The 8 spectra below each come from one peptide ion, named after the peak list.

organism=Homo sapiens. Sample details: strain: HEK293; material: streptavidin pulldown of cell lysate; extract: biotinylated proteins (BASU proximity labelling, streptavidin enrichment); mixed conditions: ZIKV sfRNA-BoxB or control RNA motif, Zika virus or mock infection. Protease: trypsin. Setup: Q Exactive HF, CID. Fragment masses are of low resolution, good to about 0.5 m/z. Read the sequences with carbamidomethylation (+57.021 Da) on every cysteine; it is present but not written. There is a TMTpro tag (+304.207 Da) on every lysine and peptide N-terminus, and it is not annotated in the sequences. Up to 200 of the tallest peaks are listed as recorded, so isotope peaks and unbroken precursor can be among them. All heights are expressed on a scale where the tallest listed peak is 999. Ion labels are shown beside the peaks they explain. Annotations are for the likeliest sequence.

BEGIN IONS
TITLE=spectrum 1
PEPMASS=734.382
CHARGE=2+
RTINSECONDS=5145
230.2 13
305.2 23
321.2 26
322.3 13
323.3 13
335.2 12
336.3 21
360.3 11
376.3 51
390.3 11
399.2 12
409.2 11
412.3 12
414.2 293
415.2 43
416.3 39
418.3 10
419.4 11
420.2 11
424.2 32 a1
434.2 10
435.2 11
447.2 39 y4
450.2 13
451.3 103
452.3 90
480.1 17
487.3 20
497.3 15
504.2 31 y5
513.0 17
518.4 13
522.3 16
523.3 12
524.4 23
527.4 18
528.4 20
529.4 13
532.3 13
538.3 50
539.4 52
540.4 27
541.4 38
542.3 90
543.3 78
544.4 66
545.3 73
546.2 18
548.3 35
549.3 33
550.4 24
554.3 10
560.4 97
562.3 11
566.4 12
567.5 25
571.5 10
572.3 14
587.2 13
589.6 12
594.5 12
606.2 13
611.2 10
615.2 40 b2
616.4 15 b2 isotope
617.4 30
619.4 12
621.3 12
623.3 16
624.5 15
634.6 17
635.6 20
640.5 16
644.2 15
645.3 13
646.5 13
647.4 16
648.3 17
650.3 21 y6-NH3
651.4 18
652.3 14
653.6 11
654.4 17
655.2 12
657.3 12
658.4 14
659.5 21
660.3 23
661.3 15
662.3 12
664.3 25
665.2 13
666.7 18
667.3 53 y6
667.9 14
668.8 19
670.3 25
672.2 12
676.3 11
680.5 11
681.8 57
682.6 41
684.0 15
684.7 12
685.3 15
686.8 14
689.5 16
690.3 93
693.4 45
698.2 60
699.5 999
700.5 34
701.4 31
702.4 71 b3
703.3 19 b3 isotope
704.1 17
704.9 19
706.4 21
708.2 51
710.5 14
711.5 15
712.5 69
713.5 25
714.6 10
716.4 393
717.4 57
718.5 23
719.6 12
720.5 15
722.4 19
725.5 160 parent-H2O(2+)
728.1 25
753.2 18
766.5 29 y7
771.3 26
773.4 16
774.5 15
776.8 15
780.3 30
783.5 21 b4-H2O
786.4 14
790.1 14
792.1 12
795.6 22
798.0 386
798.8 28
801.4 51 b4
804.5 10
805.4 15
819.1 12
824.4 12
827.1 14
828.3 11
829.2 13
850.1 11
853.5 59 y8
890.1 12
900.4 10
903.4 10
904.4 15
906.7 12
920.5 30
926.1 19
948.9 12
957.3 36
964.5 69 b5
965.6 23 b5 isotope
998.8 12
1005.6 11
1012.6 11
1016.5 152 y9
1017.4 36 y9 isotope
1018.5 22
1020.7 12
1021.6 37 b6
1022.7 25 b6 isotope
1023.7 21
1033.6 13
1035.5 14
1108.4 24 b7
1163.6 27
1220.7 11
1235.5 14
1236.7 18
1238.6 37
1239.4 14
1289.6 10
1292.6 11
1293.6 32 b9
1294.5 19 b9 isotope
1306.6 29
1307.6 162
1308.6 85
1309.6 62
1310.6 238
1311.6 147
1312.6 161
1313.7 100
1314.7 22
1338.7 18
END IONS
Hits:
- FYSVYGSGQR (very likely)
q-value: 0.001; Observed mass: 1466.749 Da

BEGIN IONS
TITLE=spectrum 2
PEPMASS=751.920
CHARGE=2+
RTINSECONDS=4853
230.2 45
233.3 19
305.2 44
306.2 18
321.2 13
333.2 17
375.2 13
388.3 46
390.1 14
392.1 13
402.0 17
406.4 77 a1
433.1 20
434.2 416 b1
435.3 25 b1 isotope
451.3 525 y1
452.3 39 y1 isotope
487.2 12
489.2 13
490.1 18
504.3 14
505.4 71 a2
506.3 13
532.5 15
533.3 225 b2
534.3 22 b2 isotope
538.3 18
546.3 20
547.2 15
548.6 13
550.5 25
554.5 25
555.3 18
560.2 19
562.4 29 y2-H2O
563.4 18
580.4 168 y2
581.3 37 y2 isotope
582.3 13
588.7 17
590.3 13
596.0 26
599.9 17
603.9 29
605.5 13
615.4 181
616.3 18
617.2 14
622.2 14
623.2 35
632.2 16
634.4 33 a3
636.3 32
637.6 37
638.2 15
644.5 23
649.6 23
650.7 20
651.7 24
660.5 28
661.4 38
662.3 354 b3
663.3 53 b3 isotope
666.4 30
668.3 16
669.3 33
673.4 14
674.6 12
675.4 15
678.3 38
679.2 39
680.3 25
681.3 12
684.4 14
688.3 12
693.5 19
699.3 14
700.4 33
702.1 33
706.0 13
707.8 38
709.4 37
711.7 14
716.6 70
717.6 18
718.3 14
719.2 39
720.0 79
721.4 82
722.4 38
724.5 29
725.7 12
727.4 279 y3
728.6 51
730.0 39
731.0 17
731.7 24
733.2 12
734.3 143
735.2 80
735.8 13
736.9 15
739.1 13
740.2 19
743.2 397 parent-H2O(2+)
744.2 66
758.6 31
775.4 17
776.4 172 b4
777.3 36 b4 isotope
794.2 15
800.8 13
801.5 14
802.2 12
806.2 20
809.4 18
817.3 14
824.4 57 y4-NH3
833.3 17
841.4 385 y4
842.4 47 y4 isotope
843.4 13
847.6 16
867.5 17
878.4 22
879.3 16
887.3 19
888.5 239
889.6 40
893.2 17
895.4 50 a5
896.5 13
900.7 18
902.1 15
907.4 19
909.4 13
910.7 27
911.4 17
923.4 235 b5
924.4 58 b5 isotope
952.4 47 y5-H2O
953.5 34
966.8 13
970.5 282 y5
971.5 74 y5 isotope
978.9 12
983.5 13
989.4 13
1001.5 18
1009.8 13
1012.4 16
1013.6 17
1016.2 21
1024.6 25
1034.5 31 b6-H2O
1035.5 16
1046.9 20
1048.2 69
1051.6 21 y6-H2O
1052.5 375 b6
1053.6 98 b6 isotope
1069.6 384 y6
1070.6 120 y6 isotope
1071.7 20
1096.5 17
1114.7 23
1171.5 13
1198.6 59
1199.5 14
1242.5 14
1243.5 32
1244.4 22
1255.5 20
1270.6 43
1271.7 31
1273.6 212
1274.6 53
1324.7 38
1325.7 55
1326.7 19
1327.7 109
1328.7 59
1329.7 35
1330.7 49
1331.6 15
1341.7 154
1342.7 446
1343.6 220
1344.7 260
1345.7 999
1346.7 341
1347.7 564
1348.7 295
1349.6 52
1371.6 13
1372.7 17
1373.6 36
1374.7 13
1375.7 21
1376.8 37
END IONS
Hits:
- EVENFEK (near certain)
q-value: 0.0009; Observed mass: 1501.825 Da

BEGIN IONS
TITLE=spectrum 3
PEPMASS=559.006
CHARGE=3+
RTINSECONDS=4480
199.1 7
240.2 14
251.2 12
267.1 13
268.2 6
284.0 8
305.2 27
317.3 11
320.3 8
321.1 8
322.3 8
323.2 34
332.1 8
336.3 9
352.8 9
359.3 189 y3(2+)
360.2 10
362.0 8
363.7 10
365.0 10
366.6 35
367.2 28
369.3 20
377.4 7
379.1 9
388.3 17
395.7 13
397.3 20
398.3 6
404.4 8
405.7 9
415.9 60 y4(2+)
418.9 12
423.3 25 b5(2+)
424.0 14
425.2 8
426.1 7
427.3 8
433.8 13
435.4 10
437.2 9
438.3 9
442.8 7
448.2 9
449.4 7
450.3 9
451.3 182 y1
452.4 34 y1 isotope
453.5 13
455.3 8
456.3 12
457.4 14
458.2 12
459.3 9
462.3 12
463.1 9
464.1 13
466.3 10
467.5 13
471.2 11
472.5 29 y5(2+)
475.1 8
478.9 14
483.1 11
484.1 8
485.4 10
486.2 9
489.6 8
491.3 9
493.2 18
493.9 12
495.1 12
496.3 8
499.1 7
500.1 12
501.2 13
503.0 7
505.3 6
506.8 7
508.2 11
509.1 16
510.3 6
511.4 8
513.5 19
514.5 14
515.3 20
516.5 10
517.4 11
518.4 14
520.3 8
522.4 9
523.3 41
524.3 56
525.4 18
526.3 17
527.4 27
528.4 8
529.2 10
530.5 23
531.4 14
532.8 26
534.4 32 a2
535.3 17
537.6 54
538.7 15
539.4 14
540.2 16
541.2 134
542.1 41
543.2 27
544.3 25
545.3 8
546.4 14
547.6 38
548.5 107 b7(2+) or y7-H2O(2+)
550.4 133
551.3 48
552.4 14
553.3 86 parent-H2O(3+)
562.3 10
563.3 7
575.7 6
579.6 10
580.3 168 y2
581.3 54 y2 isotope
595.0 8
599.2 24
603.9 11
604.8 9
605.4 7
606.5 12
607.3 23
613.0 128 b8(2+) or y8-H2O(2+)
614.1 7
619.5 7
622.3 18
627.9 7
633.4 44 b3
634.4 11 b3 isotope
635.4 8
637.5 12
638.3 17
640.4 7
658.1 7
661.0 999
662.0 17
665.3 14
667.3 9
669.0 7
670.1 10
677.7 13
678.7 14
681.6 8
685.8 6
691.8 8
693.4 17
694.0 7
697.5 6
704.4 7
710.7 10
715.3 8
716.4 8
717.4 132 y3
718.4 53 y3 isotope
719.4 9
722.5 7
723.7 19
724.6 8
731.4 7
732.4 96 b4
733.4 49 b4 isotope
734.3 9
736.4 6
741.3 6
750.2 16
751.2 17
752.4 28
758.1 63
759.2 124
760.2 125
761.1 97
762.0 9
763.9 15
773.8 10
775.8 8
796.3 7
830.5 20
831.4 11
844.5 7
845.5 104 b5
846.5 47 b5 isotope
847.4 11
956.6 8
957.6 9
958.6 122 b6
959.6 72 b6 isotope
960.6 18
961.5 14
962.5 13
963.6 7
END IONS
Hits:
- QEAVLLHEK (near certain)
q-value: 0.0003; Observed mass: 1673.996 Da

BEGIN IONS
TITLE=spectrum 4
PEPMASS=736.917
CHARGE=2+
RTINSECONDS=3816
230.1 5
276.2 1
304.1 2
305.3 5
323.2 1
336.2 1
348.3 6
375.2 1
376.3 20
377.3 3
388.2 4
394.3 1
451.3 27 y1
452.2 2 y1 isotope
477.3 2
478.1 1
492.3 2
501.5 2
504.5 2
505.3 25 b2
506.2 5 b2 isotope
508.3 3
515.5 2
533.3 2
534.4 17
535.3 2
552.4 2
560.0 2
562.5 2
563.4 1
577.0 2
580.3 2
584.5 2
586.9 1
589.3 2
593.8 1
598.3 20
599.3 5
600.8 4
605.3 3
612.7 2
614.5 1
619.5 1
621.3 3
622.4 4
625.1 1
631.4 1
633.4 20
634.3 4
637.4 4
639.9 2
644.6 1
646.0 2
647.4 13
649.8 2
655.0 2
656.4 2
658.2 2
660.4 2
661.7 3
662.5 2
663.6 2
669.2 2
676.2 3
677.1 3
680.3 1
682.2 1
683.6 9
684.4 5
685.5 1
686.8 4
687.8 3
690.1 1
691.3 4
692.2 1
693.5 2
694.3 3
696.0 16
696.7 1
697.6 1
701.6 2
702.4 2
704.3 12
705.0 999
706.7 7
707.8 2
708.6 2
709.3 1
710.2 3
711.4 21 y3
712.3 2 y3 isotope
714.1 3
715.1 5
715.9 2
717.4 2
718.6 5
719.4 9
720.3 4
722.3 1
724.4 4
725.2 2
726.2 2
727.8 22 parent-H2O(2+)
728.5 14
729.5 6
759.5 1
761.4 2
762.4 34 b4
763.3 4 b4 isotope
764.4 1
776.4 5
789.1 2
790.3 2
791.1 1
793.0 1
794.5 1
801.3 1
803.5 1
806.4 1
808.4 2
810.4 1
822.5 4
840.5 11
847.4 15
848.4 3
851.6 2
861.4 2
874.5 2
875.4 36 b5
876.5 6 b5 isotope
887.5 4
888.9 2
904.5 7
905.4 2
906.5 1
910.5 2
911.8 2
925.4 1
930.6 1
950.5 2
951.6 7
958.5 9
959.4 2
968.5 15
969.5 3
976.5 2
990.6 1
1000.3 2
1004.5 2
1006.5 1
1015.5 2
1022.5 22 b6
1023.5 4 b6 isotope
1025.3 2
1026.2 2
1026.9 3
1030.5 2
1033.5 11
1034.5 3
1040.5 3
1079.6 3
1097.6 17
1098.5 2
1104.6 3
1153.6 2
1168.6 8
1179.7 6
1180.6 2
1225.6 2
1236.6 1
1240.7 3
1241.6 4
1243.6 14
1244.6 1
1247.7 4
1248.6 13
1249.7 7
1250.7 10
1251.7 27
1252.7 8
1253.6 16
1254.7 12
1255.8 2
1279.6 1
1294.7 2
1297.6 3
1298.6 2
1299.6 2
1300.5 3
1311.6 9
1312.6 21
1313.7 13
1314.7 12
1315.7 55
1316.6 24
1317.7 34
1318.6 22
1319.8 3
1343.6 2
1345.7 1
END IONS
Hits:
- AEQEIM(+15.99)K (very likely)
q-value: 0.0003; Observed mass: 1471.819 Da

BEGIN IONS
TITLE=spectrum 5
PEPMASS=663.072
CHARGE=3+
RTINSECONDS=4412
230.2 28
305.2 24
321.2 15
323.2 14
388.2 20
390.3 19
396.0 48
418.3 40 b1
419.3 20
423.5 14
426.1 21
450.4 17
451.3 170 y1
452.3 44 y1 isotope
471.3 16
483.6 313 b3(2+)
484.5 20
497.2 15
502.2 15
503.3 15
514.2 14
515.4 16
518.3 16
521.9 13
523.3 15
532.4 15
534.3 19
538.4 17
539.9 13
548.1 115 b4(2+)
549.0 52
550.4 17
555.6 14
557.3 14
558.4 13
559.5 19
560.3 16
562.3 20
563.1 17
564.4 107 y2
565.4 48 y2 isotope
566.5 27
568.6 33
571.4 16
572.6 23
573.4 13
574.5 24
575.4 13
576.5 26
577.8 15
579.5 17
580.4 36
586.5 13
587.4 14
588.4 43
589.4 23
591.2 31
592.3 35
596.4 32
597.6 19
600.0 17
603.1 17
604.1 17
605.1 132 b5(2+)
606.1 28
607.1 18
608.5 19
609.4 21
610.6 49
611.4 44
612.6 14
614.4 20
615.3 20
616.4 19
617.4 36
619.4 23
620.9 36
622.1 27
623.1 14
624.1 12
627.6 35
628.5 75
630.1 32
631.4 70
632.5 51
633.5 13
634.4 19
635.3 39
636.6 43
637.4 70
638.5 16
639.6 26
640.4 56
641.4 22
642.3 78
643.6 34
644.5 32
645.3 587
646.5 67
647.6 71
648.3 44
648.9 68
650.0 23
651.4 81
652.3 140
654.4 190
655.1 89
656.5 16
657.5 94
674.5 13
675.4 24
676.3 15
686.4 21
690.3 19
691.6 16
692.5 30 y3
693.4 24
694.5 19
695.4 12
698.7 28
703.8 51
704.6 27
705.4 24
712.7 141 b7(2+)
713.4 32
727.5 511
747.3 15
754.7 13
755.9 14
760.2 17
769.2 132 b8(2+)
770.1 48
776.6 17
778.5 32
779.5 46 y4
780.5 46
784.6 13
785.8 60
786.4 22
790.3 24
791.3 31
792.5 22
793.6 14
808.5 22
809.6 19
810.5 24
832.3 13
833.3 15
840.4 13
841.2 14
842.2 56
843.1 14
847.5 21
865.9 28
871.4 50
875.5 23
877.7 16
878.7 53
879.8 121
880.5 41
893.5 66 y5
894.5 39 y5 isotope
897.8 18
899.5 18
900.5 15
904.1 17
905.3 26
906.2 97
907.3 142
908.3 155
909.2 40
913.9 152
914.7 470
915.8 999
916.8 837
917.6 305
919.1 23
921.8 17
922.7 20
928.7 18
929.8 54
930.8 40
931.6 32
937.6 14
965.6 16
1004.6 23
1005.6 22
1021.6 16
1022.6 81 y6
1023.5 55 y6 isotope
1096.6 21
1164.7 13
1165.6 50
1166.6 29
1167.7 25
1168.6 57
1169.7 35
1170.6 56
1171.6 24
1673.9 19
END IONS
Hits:
- LKDENSQLK (very likely)
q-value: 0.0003; Observed mass: 1986.194 Da

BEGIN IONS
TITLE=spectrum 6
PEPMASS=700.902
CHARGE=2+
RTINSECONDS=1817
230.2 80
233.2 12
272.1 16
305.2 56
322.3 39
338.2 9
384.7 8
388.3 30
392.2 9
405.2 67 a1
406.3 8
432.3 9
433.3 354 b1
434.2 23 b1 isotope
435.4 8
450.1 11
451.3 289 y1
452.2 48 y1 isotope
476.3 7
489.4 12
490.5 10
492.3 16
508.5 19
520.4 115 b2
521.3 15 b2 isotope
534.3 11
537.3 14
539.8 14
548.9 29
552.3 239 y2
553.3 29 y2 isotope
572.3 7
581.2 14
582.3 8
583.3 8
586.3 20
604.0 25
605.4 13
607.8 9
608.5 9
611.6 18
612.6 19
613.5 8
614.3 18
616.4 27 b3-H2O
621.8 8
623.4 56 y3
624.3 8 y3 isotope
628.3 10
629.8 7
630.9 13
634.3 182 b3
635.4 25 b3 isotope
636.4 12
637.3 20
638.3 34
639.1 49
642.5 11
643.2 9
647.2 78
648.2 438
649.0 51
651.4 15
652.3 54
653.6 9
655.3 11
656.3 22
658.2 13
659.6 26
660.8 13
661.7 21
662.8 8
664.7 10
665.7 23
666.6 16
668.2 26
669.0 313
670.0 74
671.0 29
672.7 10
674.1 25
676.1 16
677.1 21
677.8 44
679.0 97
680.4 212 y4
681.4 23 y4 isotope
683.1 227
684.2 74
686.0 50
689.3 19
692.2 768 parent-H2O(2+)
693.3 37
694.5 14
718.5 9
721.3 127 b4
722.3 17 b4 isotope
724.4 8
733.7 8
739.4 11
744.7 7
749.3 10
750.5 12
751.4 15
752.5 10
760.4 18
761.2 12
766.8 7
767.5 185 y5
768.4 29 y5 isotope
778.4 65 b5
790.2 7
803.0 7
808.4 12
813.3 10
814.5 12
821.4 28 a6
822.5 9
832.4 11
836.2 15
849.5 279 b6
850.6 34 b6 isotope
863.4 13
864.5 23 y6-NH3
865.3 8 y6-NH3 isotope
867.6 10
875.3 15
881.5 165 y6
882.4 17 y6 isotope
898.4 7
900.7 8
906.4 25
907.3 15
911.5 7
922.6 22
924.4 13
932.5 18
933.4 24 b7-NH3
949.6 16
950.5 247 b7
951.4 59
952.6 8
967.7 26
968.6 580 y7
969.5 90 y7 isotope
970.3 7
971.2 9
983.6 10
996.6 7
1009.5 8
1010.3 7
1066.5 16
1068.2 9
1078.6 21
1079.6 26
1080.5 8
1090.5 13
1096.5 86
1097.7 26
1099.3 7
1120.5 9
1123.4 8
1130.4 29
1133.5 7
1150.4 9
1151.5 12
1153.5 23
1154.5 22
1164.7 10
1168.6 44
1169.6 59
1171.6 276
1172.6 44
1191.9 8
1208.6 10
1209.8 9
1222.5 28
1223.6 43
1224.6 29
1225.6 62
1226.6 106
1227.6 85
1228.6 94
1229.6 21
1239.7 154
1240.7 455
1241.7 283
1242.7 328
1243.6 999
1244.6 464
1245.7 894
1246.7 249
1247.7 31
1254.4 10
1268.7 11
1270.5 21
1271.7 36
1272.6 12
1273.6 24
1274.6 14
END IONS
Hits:
- QSNSGATK (near certain)
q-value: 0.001; Observed mass: 1399.789 Da

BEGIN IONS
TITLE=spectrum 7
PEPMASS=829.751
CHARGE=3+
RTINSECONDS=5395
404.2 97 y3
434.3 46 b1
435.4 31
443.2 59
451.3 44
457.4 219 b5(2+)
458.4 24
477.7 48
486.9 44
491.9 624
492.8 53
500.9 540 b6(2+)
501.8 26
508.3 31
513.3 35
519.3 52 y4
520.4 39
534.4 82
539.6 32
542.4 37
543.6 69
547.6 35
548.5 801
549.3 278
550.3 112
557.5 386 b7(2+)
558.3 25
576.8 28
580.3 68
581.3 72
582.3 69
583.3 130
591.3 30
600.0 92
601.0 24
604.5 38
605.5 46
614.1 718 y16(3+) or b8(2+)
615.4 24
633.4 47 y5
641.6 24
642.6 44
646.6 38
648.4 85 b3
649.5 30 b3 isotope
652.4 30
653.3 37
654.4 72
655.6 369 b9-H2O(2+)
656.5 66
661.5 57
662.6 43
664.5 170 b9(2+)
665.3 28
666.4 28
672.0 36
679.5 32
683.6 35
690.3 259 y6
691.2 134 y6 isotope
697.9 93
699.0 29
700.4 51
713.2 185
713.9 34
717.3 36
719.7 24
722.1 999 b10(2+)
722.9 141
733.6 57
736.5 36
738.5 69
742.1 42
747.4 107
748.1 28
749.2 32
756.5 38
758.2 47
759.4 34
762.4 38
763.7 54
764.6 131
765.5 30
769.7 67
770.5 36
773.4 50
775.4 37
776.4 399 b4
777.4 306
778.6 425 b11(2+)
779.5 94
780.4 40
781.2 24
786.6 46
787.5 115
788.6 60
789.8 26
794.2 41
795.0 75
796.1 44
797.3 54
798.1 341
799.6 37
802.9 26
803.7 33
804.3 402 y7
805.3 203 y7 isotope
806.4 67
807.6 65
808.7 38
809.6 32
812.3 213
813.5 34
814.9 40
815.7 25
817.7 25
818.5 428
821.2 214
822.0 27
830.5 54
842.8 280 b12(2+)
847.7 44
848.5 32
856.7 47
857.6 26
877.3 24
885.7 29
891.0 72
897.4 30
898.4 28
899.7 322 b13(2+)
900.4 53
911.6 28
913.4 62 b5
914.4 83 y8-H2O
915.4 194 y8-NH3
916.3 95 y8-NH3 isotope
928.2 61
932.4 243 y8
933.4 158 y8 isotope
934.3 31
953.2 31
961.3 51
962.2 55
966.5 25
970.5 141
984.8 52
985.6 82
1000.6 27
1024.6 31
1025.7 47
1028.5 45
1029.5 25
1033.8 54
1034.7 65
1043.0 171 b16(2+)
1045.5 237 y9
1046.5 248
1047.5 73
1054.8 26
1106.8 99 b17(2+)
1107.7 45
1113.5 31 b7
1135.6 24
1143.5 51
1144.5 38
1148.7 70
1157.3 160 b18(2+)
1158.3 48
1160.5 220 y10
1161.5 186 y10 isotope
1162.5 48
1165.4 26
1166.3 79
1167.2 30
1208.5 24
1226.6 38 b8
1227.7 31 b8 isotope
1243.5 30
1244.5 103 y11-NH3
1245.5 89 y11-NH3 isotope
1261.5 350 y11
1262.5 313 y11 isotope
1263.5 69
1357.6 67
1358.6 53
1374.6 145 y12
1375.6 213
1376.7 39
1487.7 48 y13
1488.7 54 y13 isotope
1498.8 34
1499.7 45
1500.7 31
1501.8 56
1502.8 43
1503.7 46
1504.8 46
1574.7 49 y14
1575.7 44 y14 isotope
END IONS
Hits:
- EDVQHSIITDLQNGNDQTR (near certain)
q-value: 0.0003; Observed mass: 2486.231 Da

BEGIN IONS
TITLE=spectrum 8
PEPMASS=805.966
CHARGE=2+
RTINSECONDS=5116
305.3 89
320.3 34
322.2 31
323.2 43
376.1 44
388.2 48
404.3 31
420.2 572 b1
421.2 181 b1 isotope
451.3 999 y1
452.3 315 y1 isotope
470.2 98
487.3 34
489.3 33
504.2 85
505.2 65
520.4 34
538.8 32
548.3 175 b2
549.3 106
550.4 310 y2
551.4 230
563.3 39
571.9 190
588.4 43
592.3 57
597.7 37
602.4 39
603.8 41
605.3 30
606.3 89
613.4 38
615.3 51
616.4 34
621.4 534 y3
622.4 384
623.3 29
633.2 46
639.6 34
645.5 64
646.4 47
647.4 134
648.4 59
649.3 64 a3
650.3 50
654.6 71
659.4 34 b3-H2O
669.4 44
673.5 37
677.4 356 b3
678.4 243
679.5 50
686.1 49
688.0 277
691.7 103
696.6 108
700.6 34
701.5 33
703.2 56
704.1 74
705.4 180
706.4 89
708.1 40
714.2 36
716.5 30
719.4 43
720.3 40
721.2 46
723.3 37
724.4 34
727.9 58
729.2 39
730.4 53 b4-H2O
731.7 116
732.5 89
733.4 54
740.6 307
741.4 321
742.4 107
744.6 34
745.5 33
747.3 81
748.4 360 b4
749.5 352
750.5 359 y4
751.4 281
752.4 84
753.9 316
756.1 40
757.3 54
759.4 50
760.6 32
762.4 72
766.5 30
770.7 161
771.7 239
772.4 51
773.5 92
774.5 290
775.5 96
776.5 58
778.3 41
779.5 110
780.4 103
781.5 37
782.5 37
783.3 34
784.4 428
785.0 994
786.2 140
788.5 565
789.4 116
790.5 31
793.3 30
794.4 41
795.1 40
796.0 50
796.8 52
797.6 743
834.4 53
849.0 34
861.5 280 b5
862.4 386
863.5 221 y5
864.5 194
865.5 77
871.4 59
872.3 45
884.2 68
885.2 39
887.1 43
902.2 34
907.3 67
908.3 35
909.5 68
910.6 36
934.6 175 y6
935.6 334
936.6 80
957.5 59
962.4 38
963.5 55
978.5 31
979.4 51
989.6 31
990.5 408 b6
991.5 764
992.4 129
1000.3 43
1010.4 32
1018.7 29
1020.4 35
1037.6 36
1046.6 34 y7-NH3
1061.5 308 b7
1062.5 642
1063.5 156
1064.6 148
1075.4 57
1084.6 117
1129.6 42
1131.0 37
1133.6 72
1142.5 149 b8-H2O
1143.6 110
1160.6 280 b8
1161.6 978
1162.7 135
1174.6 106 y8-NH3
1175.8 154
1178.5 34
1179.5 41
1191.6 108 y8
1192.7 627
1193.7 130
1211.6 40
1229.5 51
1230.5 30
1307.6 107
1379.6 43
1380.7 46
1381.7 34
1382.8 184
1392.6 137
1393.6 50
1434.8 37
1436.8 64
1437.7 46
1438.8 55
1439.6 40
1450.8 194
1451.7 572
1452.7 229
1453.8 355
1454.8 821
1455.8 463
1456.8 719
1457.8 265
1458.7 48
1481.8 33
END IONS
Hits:
- DQEALEAVK (near certain)
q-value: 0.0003; Observed mass: 1609.917 Da